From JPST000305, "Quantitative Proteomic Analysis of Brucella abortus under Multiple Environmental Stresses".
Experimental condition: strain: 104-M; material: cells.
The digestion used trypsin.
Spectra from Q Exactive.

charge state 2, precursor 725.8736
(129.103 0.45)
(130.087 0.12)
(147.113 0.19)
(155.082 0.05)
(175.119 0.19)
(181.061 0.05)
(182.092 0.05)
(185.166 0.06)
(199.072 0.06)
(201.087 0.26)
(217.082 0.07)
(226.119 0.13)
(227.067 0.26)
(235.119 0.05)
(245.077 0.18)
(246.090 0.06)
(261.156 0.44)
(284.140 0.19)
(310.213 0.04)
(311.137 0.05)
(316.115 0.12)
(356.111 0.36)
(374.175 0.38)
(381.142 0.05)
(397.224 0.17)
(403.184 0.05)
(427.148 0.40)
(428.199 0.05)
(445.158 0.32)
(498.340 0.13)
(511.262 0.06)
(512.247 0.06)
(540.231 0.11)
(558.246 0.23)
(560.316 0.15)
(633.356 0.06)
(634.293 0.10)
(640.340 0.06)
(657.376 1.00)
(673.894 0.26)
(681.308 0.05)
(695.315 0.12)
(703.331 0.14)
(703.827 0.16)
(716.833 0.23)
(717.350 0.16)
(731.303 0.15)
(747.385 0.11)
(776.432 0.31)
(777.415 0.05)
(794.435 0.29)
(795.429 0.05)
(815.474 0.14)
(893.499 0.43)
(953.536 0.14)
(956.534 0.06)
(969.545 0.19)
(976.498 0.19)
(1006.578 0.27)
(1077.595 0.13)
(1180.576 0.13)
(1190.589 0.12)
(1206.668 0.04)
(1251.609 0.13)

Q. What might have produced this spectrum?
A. EDEAIVHPWINK
Probability: 0.99
Alternative assignments: none

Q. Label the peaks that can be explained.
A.
y1-H2O+ 129.103
y1-NH3+ 130.087
y1+ 147.113
int. EA 201.087
a2+ 217.082
b2-H2O+ 227.067
int. HP 235.119
b2+ 245.077
y2+ 261.156
int. PW 284.140
int. DEA 316.115
b3-H2O+ 356.111
int. PWI 397.224
b4-H2O+ 427.148
b4+ 445.158
b5-H2O+ 540.231
b5+ 558.246
y4+ 560.316
y5-NH3+ 640.340
y5+ 657.376
precursor-NH3++ 717.350
y6-NH3+ 777.415
y6+ 794.435
y7+ 893.499
y8+ 1006.578
b10+ 1190.589
y10+ 1206.668

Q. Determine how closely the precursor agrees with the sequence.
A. A theoretical m/z of 725.8699 puts the error at +5.1 ppm.

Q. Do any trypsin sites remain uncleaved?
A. None.